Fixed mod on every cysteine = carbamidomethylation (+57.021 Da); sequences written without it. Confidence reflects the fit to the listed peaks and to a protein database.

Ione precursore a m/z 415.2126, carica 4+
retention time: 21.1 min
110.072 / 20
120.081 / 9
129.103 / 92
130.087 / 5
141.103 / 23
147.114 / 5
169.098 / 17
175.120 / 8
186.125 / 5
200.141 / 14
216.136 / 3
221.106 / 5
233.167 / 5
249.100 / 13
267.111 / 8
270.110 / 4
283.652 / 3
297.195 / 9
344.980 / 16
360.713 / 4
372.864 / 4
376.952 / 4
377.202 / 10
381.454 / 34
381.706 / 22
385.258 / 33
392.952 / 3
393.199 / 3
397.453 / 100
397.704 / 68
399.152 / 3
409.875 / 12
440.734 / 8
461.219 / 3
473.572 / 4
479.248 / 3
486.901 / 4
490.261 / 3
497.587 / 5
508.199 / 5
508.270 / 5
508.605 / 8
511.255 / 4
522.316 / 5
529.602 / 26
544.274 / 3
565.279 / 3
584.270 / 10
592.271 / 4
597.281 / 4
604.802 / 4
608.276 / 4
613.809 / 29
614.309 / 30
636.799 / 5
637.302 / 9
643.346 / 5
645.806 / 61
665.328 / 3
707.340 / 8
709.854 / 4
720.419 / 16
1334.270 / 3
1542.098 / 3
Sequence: APAKPGDEGKVEQGM[Oxidation]K (0.99)
Modified residues: oxidation on M15
Chemical formula: C69H116N20O25S
Calculated mass: 1656.8141 Da
Backbone bonds with an ion: 9 of 15
Organism: Homo sapiens
Neutral mass: 1656.821 Da
Fragment annotation:
mz,ion
147.114,y1 +K
608.276,y5
707.340,y6 +V
511.255,y9^2+ +EGK
597.281,y11^2+ +GD
645.806,y12^2+ +P
709.854,y13^2+ +K
473.572,y13^3+
529.602,y15^3+ +PA
397.453,y15^4+
169.098,b2 +AP
129.103,y1-H2O
130.087,y1-NH3
461.219,y4-H2O
544.274,y5-CH4SO
643.346,y6-CH4SO
565.279,y11-CH4SO^2+
613.809,y12-CH4SO^2+
636.799,y12-H2O^2+
141.103,a2
270.110,int PGD
297.195,int PAK
399.152,int PGDE
584.270,int PGDEGK
397.704,y15^4+ iso1
614.309,y12-CH4SO^2+ iso1

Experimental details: The sample originates from Homo sapiens. Protease: trypsin. Acquired with HCD fragmentation.